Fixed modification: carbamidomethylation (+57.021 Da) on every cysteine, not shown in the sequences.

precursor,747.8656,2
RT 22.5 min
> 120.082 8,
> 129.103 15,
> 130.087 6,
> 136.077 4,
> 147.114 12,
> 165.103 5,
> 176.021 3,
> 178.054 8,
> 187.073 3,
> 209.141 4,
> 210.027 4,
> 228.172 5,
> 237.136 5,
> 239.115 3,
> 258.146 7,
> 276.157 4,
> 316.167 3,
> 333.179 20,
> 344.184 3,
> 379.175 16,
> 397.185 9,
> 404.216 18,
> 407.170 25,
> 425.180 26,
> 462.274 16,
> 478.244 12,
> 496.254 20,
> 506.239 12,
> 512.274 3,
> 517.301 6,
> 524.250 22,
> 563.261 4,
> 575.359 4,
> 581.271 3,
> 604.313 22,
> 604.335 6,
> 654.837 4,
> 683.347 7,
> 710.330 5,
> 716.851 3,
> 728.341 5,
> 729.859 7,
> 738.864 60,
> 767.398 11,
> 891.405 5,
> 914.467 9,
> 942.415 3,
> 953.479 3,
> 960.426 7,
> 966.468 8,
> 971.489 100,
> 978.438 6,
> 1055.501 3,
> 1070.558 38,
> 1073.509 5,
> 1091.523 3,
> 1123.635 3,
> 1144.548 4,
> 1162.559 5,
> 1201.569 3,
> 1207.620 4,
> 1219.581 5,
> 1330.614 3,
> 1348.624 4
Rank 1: EGTHVGFYSLAGEK
Conf.: very high, 99%
Other candidates: none
Mods: none; Calculated mass: 1493.7151 Da; Precursor mass error: +1.1 ppm; Intensity explained: 83%; Bonds covered: 13 of 13; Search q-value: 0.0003; Precursor neutral mass: 1493.717 Da; Order taken from the database: none
Fragment matches:
120.082: immonium F
129.103: y1-H2O
130.087: y1-NH3
136.077: immonium Y
147.114: y1
187.073: b2
209.141: internal HV-CO
237.136: internal HV
239.115: internal TH
258.146: y2-H2O
276.157: y2
333.179: y3
397.185: a4
404.216: y4
407.170: b4-H2O
425.180: b4
496.254: a5
506.239: b5-H2O
517.301: y5
524.250: b5
563.261: b6-H2O
581.271: b6
604.313: y11^2
604.335: y6
654.837: y12^2
683.347: y13^2
710.330: b7-H2O
728.341: b7
738.864: parent-H2O^2
767.398: y7
891.405: b8
914.467: y8
953.479: y9-H2O
960.426: b9-H2O
971.489: y9
978.438: b9
1070.558: y10
1073.509: b10-H2O
1091.523: b10
1144.548: b11-H2O
1162.559: b11
1201.569: b12-H2O
1207.620: y11
1219.581: b12
1330.614: b13-H2O
1348.624: b13

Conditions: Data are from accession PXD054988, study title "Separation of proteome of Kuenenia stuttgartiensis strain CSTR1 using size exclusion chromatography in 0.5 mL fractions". Derived from Candidatus Kuenenia stuttgartensis. Cell extract of the anammox bacterium Kuenenia stuttgartiensis strain CSTR1 was separated by size exclusion chromatography into 0.5 mL fractions. Each fraction and the crude extract were analysed by shotgun proteomics to map protein elution profiles. Sample conditions: run type: fraction series; strain: CSTR1; material: cell extract; extract: size exclusion fraction F3 (0.5 mL); fraction: F3. Proteins were subjected to digestion with trypsin. Precursors were fragmented using HCD; instrument: Orbitrap Fusion.